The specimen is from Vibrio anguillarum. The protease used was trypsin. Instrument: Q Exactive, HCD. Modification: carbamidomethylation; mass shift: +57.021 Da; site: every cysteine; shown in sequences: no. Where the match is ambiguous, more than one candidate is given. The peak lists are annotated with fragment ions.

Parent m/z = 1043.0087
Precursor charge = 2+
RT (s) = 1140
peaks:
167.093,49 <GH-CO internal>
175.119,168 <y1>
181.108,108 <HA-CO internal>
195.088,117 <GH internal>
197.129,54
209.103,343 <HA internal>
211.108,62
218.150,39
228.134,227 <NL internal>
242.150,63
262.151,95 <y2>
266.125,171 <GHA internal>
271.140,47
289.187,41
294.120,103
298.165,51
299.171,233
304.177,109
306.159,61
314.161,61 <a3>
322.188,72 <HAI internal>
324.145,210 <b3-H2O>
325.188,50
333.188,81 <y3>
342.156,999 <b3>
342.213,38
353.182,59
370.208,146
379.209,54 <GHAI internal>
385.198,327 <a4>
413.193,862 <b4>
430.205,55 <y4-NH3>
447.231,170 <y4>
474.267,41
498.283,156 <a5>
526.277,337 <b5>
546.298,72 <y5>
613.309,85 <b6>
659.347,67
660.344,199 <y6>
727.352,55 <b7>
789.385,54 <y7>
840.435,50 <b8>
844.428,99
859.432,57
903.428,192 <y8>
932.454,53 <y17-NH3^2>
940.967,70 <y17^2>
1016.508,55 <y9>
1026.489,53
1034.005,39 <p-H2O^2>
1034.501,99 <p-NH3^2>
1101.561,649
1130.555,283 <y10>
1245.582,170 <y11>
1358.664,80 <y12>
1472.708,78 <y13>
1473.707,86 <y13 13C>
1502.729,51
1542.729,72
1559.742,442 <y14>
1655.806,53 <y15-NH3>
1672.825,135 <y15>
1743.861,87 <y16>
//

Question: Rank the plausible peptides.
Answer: FGHAISNLDNINENVNASR
Probability correct: 0.99
Next best: none in contention

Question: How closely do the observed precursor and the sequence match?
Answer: Calculated m/z 1043.0090 implies an error of -0.3 ppm.

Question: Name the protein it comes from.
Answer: Flagellin B (flaB, Q56572), residues 314 to 332 (not unique: other genes encoding it, 1).